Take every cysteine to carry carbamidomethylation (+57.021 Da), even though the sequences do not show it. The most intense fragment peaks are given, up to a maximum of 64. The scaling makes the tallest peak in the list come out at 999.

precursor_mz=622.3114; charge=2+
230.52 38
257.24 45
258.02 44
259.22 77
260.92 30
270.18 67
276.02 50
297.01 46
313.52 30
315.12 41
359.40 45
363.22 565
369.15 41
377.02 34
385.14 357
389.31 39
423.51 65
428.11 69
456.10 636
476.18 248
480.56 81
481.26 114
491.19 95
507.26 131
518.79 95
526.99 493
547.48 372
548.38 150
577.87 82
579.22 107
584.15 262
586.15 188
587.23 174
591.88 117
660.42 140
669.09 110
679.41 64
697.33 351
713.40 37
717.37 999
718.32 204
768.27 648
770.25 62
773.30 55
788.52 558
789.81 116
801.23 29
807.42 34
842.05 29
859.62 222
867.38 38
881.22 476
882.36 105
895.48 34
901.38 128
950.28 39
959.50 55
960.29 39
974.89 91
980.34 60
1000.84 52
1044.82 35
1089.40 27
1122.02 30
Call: [Delta:H(2)C(2)]-AGDDAAGLAISEK
Certainty: highly likely, 90%
Modified residues: an acetaldehyde adduct on the N-terminus; Intensity explained: 73%; Cleavages seen: 10 of 12; Protein match: Flagellin (hag, P02968); Residues: 39-51; Species: Bacillus subtilis; Order not shown by the fragments: A1-G2, E12-K13
Peak labels: 259.22 (y2-NH3), 270.18 (b3), 276.02 (y2), 359.40 (y7^2), 363.22 (y3), 385.14 (b4), 428.11 (a5), 456.10 (b5), 476.18 (y4), 526.99 (b6), 547.48 (y5), 548.38 (y5 isotope), 584.15 (b7), 660.42 (y6), 679.41 (b8-H2O), 697.33 (b8), 717.37 (y7), 718.32 (y7 isotope), 768.27 (b9), 788.52 (y8), 859.62 (y9), 881.22 (b10), 882.36 (b10 isotope), 1089.40 (y11)

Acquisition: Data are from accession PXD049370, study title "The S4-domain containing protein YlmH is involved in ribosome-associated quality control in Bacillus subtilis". Sample species: Bacillus subtilis subsp. subtilis str. 168. Experimental condition: strain: 168; material: cells; medium: LB; extract: anti-FLAG affinity pull-down, in-gel tryptic digest. Digested with trypsin. The mass spectrometer was Q Exactive Plus. The fragment scans are low resolution (about ±0.5 m/z).